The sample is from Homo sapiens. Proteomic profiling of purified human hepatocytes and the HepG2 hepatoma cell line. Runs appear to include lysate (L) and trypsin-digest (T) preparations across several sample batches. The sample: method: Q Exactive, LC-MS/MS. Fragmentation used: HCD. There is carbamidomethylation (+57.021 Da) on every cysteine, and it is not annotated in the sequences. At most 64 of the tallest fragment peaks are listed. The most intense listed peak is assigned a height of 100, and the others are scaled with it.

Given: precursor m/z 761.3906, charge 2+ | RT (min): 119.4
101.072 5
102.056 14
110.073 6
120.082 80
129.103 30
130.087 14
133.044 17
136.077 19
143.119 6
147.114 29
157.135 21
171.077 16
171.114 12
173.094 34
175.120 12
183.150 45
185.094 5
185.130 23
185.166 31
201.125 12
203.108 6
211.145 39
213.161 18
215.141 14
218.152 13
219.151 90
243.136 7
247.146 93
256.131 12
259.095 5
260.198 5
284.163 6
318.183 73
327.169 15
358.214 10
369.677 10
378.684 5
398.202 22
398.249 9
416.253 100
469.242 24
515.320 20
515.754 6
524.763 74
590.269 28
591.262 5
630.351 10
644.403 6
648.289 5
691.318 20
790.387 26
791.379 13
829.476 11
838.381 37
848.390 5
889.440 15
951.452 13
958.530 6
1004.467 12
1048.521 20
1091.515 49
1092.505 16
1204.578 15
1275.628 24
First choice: FVALSDVCDVPTAK, probability 99%
Molecular formula: C67H108N16O22S | Calculated mass: 1520.7545 Da | Share of listed intensity explained: 58% | Taxon: Homo sapiens | Residues whose order the peaks leave open: F1-V2, P11-T12
Matched peaks: 120.08 = immonium F, 129.10 = y1-18, 130.09 = y1-17, 133.04 = immonium C(cam), 143.12 = int(VA-28), 147.11 = y1, 157.14 = int(AL-28), 171.11 = int(VA), 173.09 = int(TA), 185.13 = int(AL), 201.13 = y2-17, 218.15 = y2, 219.15 = a2, 247.15 = b2, 318.18 = b3, 398.25 = y4-18, 416.25 = y4, 515.32 = y5, 630.35 = y6, 790.39 = y7, 889.44 = y8, 1004.47 = y9, 1091.52 = y10, 1204.58 = y11, 1275.63 = y12